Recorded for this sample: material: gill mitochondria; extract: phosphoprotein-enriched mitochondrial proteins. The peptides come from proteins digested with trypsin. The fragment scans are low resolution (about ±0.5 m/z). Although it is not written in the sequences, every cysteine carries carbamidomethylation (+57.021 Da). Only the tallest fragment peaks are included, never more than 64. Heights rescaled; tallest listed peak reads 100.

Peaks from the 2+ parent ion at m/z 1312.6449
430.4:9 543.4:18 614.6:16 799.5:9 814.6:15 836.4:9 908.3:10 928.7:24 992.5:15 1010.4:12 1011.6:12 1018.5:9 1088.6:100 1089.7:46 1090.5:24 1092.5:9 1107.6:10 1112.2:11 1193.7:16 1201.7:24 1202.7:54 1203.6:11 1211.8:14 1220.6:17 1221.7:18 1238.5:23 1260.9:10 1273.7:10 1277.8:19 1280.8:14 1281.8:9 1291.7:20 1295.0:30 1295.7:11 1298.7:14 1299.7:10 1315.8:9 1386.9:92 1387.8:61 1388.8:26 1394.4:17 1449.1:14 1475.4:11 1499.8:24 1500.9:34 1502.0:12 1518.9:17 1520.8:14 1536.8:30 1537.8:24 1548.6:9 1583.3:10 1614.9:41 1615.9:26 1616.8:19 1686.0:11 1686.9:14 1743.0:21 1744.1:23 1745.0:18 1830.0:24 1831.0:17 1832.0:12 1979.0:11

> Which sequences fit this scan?
MASLTSGFSGADIANICNEAALIAAR 99%

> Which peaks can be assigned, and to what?
430.4: y4
543.4: y5
614.6: y6
814.6: y8
928.7: y9
992.5: b11-H2O
1010.4: b11
1088.6: y10
1089.7: y10 M+1
1107.6: b12-H2O
1201.7: y11
1202.7: y24-H2O(2+)
1211.8: y24(2+)
1220.6: b13-H2O
1238.5: b13 or y25-H2O(2+)
1291.7: b14-H2O
1298.7: y12-NH3
1299.7: y12-NH3 M+1
1315.8: y12
1386.9: y13
1387.8: y13 M+1
1499.8: y14
1518.9: b16-H2O
1536.8: b16
1537.8: b16 M+1
1614.9: y15
1615.9: y15 M+1
1686.0: y16
1743.0: y17
1744.1: y17 M+1
1830.0: y18
1831.0: y18 M+1

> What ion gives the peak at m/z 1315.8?
m/z 1315.8 = y12; the last 12 residues (NICNEAALIAAR), charge 1+.